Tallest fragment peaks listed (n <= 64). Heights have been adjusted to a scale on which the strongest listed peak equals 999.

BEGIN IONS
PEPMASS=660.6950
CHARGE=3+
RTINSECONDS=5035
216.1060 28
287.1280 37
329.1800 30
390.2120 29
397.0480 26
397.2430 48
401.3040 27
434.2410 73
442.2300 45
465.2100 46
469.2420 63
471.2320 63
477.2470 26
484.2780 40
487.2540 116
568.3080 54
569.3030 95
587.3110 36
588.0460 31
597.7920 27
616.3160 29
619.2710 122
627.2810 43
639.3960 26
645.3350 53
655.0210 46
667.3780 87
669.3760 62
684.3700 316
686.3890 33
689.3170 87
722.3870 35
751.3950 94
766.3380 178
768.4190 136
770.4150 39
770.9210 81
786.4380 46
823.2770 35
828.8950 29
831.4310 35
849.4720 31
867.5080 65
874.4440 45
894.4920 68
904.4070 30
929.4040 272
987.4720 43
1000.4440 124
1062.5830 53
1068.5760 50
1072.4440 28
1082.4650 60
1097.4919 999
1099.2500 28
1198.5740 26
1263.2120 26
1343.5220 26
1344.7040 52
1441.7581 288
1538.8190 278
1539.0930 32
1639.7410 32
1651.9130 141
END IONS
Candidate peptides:
1. QSILPPPQGPAPIPFQHR	0.90
Mods: none
Theoretical neutral mass: 1979.0741 Da
Share of listed intensity explained: 26%
Backbone bonds with an ion: 8 of 17
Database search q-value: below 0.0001
Source protein: Epidermal growth factor receptor kinase substrate 8-like protein 2 (EPS8L2, Q9H6S3)
Precursor neutral mass: 1979.063 Da
Order taken from the database: Q1-I3, P7-G9, P10-A11, P12-I13, F15-R18
Marked peaks: 329.1800 = b3; 477.2470 = internal-PPPQG; 587.3110 = y4; 655.0210 = precursor-NH3+++; 684.3700 = y5; 894.4920 = y7; 1062.5830 = y9; 1068.5760 = b11-H2O; 1344.7040 = y12; 1441.7581 = y13; 1538.8190 = y14; 1651.9130 = y15
Further peaks fit a co-eluting peptide: TVTNAVVTVPAYFNDSQR (3+), giving 786.4380 = b8; 929.4040 = y7; 1000.4440 = y8; 1097.4919 = y9

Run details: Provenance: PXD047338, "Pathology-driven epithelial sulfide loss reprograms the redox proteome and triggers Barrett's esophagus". The specimen is from Homo sapiens. The sample: material: esophageal biopsy. Proteins were subjected to digestion with trypsin. MS/MS acquired on timsTOF Pro 2.